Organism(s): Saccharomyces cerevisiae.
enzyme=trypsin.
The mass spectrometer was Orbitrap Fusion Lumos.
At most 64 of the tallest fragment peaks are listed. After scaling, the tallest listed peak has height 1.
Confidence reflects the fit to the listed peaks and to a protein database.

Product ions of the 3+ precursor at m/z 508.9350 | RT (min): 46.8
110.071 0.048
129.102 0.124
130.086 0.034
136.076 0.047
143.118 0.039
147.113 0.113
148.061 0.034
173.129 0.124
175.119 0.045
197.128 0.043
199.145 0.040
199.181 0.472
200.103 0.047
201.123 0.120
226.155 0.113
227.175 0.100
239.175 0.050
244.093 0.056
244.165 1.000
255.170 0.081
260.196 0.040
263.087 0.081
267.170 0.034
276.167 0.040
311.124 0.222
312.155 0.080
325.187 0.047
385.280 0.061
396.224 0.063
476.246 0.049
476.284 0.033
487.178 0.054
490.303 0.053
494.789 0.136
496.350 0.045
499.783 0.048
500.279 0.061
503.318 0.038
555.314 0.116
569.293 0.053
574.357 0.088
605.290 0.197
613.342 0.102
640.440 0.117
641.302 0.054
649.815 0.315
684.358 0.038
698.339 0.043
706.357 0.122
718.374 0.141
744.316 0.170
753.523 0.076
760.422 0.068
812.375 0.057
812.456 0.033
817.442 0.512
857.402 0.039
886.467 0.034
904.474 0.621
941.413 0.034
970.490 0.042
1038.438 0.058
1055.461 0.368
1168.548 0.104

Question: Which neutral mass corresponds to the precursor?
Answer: Result 1523.783 Da; calc: (m/z − 1.00728) × 3.

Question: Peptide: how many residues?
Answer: Its length is 13 residues.

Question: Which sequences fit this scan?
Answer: LINENEKEPVDPK
Match probability: 99%

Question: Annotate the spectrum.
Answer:
244.165 → y2
199.181 → a2
649.815 → y11 2+
129.102 → y1-H2O
706.357 → y12 2+
555.314 → y5
147.113 → y1
226.155 → y2-H2O
227.175 → b2
312.155 → int(PVD)
487.178 → int(NENE)
641.302 → y11-NH3 2+
970.490 → b8
684.358 → y6
130.086 → y1-NH3
812.456 → y7

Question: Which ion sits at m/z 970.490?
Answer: What appears at m/z 970.490 is b8, namely the first 8 residues (LINENEKE), charge 1+.

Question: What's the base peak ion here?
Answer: The annotation at m/z 244.165 is y2, which stands for the last 2 residues (PK), charge 1+.

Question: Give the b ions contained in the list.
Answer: b2 and b8.